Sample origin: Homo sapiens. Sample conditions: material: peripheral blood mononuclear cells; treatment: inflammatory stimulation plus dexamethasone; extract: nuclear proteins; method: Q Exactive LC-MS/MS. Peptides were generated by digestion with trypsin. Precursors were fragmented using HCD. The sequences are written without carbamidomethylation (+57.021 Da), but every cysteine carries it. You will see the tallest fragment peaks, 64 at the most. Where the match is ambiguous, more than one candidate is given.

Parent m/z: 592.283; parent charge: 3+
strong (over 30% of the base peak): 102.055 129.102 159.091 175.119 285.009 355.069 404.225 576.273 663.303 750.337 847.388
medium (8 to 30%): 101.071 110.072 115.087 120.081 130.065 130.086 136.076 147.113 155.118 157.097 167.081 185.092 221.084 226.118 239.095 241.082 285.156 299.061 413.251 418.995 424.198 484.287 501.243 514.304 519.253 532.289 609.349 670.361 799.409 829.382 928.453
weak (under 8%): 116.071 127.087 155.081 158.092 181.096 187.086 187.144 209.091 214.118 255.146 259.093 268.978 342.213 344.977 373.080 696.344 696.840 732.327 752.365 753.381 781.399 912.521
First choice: KAAAAAWEEPSSGN(+0.98)GTAR (high, 99%)
Modifications: deamidation on N14
Molecular formula: C74H115N23O28
Calculated mass: 1773.8282 Da
Explained intensity: 52%
Backbone bonds with an ion: 12 of 17
Taxon: Homo sapiens
Fragment annotation: [(102.055, "Imm-E"), (127.087, "b3-H2O++"), (157.097, "int(PS-CO)"), (158.092, "y1-NH3+"), (159.091, "Imm-W"), (167.081, "int(PS-H2O)"), (175.119, "y1+"), (185.092, "int(PS)"), (214.118, "int(AAA)"), (241.082, "int(EE-H2O)"), (259.093, "int(EE)"), (285.156, "int(AAAA)"), (342.213, "b4+"), (404.225, "y4+"), (413.251, "b5+"), (424.198, "y9++"), (484.287, "b6+"), (501.243, "y5-H2O+"), (519.253, "y5+"), (576.273, "y6+"), (663.303, "y7+"), (670.361, "b7+"), (732.327, "y8-H2O+"), (750.337, "y8+"), (781.399, "b8-H2O+"), (799.409, "b8+"), (829.382, "y9-H2O+"), (847.388, "y9+"), (928.453, "b9+")]